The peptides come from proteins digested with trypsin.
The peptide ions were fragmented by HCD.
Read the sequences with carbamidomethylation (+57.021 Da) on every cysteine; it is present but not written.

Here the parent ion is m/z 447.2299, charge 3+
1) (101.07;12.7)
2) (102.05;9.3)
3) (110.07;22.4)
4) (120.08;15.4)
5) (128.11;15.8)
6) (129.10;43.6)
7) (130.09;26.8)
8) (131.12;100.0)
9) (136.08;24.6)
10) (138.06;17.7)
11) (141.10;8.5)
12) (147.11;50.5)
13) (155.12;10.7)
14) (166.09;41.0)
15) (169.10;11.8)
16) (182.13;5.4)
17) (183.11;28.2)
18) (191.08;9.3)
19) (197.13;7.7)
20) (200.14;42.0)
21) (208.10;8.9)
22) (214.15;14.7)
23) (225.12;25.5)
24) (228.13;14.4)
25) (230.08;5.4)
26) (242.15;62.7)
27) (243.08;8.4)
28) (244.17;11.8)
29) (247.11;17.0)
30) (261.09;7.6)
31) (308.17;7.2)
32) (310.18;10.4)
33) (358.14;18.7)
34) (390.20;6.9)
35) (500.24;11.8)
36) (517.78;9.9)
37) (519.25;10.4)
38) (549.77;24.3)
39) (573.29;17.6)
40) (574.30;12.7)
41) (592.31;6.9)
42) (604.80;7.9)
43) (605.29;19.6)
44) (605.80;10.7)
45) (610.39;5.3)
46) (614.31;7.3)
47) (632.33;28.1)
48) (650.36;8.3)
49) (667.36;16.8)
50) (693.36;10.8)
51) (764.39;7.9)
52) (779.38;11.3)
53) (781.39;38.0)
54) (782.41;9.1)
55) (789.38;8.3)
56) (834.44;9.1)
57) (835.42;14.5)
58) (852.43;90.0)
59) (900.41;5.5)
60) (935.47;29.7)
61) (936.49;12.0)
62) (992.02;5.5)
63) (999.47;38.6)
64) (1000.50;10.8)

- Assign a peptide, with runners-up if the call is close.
  LQVM(+15.99)ANSRNYK
Est. probability: 99%

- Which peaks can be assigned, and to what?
  y7 852.43; b2 242.15; y1 147.11; y1-18 129.10; y8 999.47; y6 781.39; y8-64 935.47; y1-17 130.09; b2-17 225.12; imm Y 136.08; y9^2 549.77; y10-17^2 605.29; y5 667.36; a2 214.15; imm Q 101.07; y2 310.18; y10-18^2 604.80

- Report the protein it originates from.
  Lysine--tRNA ligase (KARS1, Q15046), residues 154 to 164.

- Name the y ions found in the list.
  y1, y2, y5, y6, y7, y8 and y9.

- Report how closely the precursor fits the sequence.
  The deviation from the calculated m/z of 447.2311 is -2.6 ppm.

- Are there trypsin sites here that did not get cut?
  The peptide has 1, after R8.